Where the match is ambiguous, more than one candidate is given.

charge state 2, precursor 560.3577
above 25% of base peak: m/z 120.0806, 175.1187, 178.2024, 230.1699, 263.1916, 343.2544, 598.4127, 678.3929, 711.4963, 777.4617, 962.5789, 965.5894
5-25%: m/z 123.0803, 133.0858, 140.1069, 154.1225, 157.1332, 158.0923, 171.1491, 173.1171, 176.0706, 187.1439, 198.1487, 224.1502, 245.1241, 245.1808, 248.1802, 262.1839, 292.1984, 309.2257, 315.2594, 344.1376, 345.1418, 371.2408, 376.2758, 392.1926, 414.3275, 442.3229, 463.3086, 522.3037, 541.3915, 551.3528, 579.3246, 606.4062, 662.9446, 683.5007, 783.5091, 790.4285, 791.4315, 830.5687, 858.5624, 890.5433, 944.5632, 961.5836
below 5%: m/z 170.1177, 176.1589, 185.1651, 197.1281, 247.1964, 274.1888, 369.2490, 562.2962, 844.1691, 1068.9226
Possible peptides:
#1 [TMT6plex]-LVVGLFSR | confident, 99%
Modifications: a TMT 6/10/11-plex tag on the N-terminus
Molecular formula: C50[13C]4H91N12[15N]O12
Monoisotopic mass: 1118.7015 Da
Matched intensity: 49%
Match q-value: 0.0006
Species: Mus musculus
Observed mass: 1118.701 Da
Residues whose order the peaks leave open: none
Labelled peaks:
- 120.0806: immonium F
- 158.0923: y(1)-NH3
- 175.1187: y(1)
- 230.1699: cleaved tag
- 245.1241: y(2)-NH3
- 315.2594: a(1)
- 343.2544: b(1)
- 369.2490: internal VVGL
- 392.1926: y(3)-NH3
- 414.3275: a(2)
- 442.3229: b(2)
- 522.3037: y(4)
- 541.3915: b(3)
- 551.3528: precursor-H2O 2+
- 562.2962: y(5)-NH3
- 579.3246: y(5)
- 598.4127: b(4)
- 678.3929: y(6)
- 683.5007: a(5)
- 711.4963: b(5)
- 777.4617: y(7)
- 830.5687: a(6)
- 858.5624: b(6)

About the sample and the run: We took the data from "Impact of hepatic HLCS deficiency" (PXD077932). Organism of origin: Mus musculus. Conditions of this sample: run type: fraction series; material: liver; genotype: Hlcs floxed; time: 24 h fasted; tmt mix: eGFP-injected control and iCre-injected Hlcs liver knockout; fraction: 23. Proteolysis: trypsin. Recorded with HCD fragmentation (instrument: Orbitrap Fusion Lumos).